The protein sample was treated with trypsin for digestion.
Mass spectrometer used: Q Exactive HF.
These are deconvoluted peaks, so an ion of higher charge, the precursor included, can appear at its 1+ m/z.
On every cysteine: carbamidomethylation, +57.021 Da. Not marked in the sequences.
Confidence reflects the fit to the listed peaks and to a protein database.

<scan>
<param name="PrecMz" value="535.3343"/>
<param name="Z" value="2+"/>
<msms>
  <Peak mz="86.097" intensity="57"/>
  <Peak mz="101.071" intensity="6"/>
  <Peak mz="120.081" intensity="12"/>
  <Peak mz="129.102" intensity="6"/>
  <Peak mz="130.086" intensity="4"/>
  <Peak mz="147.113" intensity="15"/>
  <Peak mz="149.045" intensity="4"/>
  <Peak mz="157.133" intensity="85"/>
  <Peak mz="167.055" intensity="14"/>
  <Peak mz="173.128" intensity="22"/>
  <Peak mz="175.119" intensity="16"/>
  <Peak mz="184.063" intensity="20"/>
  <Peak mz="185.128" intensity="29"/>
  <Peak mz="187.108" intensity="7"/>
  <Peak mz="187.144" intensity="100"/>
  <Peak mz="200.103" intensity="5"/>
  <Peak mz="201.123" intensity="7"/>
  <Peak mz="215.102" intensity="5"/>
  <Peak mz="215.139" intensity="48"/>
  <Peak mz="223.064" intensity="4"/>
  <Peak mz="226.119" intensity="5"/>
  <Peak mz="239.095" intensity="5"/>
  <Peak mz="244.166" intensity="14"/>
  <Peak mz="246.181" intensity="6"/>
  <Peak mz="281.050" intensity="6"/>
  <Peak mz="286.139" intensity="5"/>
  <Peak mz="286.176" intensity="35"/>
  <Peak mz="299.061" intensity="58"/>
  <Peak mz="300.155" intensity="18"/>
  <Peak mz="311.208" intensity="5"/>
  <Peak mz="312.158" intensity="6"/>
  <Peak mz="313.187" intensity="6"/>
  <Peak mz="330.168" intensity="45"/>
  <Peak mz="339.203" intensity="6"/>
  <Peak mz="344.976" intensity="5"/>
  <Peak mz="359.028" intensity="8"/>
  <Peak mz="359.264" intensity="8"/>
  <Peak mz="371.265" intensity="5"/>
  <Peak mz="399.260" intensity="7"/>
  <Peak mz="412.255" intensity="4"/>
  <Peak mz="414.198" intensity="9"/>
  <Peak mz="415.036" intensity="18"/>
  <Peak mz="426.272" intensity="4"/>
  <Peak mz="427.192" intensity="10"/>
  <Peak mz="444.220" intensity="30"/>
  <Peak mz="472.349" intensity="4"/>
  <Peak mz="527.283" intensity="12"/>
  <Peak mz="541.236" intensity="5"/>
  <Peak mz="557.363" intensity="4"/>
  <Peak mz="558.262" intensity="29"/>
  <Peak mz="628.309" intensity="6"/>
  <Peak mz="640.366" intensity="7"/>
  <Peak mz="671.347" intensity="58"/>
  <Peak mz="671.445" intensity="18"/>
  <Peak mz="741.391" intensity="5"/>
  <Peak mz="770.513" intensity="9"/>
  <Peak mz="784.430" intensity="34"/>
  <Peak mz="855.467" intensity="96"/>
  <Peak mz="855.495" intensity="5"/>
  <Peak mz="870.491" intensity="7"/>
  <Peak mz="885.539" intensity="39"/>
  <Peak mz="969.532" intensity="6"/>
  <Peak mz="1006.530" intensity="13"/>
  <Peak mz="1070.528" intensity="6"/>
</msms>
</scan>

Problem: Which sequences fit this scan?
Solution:
#1 AIDVAQIIVK | confident

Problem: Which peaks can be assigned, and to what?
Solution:
| m/z | ion |
|---|---|
| 86.10 | imm. L/I |
| 101.07 | imm. Q |
| 129.10 | y_1-H2O |
| 130.09 | y_1-NH3 |
| 147.11 | y_1 |
| 157.13 | a_2 |
| 185.13 | b_2 |
| 246.18 | y_2 |
| 286.14 | int DVA |
| 300.16 | b_3 |
| 313.19 | int AQI |
| 359.26 | y_3 |
| 412.26 | int VAQI |
| 414.20 | int DVAQ |
| 426.27 | int AQII |
| 472.35 | y_4 |
| 671.45 | y_6 |
| 770.51 | y_7 |
| 885.54 | y_8 |